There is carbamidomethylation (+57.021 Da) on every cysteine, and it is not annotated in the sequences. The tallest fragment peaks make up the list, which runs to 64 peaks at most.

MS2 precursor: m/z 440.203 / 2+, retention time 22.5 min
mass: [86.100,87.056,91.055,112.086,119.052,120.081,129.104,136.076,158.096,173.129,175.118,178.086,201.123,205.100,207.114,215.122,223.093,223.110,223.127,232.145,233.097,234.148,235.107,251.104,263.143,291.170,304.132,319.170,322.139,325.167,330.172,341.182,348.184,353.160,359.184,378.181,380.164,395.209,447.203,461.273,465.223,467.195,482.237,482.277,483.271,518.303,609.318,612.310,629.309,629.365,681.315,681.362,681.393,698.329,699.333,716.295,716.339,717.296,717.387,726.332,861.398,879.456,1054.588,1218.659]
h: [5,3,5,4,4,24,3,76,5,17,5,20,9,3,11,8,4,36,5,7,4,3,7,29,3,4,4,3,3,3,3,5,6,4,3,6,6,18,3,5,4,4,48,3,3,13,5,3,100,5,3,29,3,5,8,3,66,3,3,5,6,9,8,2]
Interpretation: YSFSYGR
ID confidence: 99%
Other candidates: none
Modified residues: none; Calculated mass: 878.3923 Da; Share of listed intensity explained: 63%; Bond coverage: 6 of 6; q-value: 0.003; Order not shown by the fragments: none
Fragment annotation: y1 = 175.12 | y2 = 232.15 | y3 = 395.21 | y4 = 482.24 | y5 = 629.31 | y6 = 716.34 | b2 = 251.10 | y1-NH3 = 158.10 | y3-NH3 = 378.18 | y6-H2O = 698.33 | b2-H2O = 233.10 | b3-H2O = 380.16 | b4-H2O = 467.20 | a2 = 223.11 | internal SFS-H2O = 304.13 | internal SFS = 322.14 | immonium R-NH3 = 112.09 | immonium F = 120.08 | immonium Y = 136.08

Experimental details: Source species: Schistosoma haematobium. First in-depth proteomic characterisation of Schistosoma haematobium extracts that interact with the host: adult excretory/secretory products, adult tegument, egg excretory/secretory products and soluble egg antigens. Adult ES, tegument and egg ES were fractionated by OFFGEL electrophoresis into 24 fractions per replicate, while soluble egg antigen samples were digested in solution; numbers of replicates differ between extracts. Enzymatic digestion was performed using trypsin. Spectra were acquired on TripleTOF 5600.